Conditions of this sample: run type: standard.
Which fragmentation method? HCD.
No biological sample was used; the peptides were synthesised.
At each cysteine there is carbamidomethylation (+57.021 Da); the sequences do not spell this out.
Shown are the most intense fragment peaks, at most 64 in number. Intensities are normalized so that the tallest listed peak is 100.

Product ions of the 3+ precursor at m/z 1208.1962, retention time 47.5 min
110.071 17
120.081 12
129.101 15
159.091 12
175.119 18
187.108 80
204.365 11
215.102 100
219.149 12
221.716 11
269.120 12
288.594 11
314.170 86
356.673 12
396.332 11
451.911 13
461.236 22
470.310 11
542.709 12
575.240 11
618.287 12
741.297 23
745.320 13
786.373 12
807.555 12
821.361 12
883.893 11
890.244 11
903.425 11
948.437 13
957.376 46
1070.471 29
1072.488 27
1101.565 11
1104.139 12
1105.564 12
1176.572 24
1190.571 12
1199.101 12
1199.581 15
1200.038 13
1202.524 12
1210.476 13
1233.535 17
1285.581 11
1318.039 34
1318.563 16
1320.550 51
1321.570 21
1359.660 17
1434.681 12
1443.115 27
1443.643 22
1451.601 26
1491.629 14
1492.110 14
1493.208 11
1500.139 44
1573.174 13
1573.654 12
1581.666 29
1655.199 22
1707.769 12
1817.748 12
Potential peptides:
- DVVFYNSYSKRPDNENGWMSYLSEMSTSCR | very likely, 90%
Calculated monoisotopic mass: 3621.5599 Da; Precursor error: +1.9 ppm; Bond coverage: 14 of 29; Residues whose order the peaks leave open: D1-V2, S7-R11, P12-D13, N14-W18, S23-E24, M25-C29
Identified fragments: b2 (215.10) | b3 (314.17) | a2 (187.11) | y11 (1320.55) | y8 (957.38) | y25++ (1500.14) | y26++ (1581.67) | y9 (1070.47) | y24++ (1443.12) | y12 (1451.60) | y6 (741.30) | b4 (461.24) | y27++ (1655.20) | y1 (175.12) | y10 (1233.54) | b11 (1359.66) | y25-NH3++ (1491.63) | y26-NH3++ (1573.17) | b13++ (786.37) | immonium W (159.09) | prec-NH3+++ (1202.52) | immonium F (120.08)